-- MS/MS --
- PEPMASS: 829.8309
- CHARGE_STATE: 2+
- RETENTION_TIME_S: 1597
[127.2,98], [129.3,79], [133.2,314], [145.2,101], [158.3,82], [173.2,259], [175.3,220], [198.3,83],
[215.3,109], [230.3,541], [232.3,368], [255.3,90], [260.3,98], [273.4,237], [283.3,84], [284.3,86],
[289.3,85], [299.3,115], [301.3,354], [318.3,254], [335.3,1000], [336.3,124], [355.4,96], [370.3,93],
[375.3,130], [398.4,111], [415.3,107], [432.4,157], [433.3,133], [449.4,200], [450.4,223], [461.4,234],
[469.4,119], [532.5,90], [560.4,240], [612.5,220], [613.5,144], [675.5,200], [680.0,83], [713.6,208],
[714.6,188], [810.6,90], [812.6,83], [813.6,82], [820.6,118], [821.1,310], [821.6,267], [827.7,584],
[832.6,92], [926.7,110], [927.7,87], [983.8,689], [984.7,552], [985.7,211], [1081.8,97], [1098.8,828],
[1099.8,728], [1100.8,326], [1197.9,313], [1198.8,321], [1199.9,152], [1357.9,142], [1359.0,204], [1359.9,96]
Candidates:
* N[Deamidated]GGAC[Carbamidomethyl]VDGVNTYN[Deamidated]C[Carbamidomethyl]R [weak, 50%]
* N[Deamidated]GGAC[Carbamidomethyl]VDGVN[Deamidated]TYNC[Carbamidomethyl]R [weak, 45%]
These differ only in where the modification sits.
Neutral mass: 1657.647 Da
What each peak is (first sequence): a2 = 145.2, y1-NH3 = 158.3, b2 = 173.2, y1 = 175.3, b3 = 230.3, a4 = 273.4, b4-H2O = 283.3, b4-NH3 = 284.3, b4 = 301.3, y2-NH3 = 318.3, y2 = 335.3, y3-H2O = 432.4, y3 = 450.4, b5 = 461.4, a6 = 532.5, b6 = 560.4, b7 = 675.5, y11++ = 680.0, y6-H2O = 810.6, precursor-H2O++ = 821.1, y10 = 1198.8, y10 M+1 = 1199.9

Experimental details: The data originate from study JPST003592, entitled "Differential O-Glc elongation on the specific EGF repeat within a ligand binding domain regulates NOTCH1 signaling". Species in the dataset: Homo sapiens and Mus musculus. The digestion used trypsin. Instrument = Orbitrap Fusion; fragmentation = HCD. Fragment m/z values are accurate only to about 0.5.